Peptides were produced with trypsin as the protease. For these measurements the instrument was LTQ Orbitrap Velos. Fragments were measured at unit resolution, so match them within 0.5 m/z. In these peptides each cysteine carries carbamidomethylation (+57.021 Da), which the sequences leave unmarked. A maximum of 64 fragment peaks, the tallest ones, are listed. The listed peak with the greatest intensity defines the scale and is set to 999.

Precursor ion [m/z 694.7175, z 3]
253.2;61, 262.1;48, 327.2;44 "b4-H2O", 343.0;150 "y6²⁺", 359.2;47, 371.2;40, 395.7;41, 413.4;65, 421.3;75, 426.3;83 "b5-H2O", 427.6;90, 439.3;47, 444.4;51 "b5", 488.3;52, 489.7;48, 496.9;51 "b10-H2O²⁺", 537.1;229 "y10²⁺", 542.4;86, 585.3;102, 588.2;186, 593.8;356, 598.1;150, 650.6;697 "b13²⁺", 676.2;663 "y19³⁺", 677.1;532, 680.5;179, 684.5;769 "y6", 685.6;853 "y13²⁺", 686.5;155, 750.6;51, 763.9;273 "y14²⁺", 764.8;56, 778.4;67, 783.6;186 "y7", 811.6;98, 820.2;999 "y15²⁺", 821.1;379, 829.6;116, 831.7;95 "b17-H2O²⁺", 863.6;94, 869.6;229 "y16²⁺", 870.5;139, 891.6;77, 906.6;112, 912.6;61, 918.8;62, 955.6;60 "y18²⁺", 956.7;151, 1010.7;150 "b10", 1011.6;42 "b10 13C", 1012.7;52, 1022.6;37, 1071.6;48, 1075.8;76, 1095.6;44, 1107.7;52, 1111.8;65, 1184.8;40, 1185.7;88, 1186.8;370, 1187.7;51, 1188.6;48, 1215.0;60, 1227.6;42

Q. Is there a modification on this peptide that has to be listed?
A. Yes. Modification(s): oxidation on M11.

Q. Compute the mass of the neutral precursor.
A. M = (m/z − 1.00728) × 3 = 2081.131 Da.

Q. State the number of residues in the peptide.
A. It contains 20 residues.

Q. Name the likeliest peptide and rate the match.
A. GDATVLRPTVM[Oxidation]AAVPAILDR
Confidence in the match: 0.99

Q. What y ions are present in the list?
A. y6, y7, y10, y13, y14, y15, y16, y18 and y19.

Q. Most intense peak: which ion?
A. The ion at m/z 820.2 is y15²⁺, corresponding to the last 15 residues (LRPTVMAAVPAILDR), charge 2+.

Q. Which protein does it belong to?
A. Uncharacterized protein (POPTR_005G177500v4, A0ACC0T0G9, Populus trichocarpa), residues 341 to 360; it is shared, with other genes numbering 3.